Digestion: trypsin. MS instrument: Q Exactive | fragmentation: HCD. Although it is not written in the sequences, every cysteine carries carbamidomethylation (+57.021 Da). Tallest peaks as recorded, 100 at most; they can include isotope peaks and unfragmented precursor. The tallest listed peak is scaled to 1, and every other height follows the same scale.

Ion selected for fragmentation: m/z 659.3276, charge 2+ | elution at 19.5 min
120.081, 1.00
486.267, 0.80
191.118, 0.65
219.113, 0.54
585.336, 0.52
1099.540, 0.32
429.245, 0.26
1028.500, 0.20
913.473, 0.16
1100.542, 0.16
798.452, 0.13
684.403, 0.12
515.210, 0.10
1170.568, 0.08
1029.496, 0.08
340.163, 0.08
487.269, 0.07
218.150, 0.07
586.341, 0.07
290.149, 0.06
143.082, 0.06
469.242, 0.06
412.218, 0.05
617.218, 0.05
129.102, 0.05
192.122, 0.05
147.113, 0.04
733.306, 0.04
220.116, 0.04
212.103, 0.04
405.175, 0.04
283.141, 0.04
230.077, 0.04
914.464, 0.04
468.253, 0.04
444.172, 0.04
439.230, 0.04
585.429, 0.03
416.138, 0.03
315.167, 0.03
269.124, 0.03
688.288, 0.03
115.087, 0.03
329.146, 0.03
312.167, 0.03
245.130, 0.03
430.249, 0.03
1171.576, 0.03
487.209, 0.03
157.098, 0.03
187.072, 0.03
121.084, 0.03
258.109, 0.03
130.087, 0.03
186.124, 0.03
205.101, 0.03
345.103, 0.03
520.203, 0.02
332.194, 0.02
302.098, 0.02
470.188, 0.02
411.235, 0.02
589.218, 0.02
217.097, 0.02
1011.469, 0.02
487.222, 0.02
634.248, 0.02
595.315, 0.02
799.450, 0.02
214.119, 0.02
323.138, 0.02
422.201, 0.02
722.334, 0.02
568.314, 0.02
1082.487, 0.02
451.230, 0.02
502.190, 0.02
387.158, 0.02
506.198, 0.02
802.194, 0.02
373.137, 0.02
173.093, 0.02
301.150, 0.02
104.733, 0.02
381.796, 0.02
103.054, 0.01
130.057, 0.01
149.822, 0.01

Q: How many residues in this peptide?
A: Residue count: 13.

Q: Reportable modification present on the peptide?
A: None to report.

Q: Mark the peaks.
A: 147.113 [y1]; 218.150 [y2]; 332.194 [y3]; 429.245 [y4]; 486.267 [y5]; 585.336 [y6]; 684.403 [y7]; 798.452 [y8]; 913.473 [y9]; 1028.500 [y10]; 1099.540 [y11]; 1170.568 [y12]; 219.113 [b2]; 290.149 [b3]; 405.175 [b4]; 520.203 [b5]; 634.248 [b6]; 129.102 [y1-H2O]; 130.087 [y1-NH3]; 315.167 [y3-NH3]; 411.235 [y4-H2O]; 412.218 [y4-NH3]; 469.242 [y5-NH3]; 568.314 [y6-NH3]; 1011.469 [y10-NH3]; 502.190 [b5-H2O]; 617.218 [b6-NH3]; 1082.487 [b11-H2O]; 191.118 [a2]; 115.087 [internal AA-CO]; 143.082 [internal AA]; 157.098 [internal VG]; 186.124 [internal NV-CO]; 187.072 [internal AD]; 212.103 [internal PN]; 214.119 [internal NV]; 230.077 [internal DN]; 258.109 [internal AAD]; 269.124 [internal GPN]; 283.141 [internal PNA]; 302.098 [internal ADD]; 329.146 [internal DNV]; 340.163 [internal GPNA]; 345.103 [internal DDN]; 373.137 [internal AADD]; 416.138 [internal ADDN]; 444.172 [internal DDNV]; 120.081 [immonium F]; 121.084 [immonium F iso1]; 192.122 [a2 iso1]; 220.116 [b2 iso1]; 430.249 [y4 iso1]; 487.269 [y5 iso1]; 586.341 [y6 iso1]; 799.450 [y8 iso1]; 1029.496 [y10 iso1]; 1100.542 [y11 iso1]; 1171.576 [y12 iso1]

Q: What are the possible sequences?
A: FAADDNVVGPNAK
Estimated confidence: almost certain

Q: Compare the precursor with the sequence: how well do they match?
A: Using the theoretical m/z of 659.3253, one obtains an error of +3.5 ppm.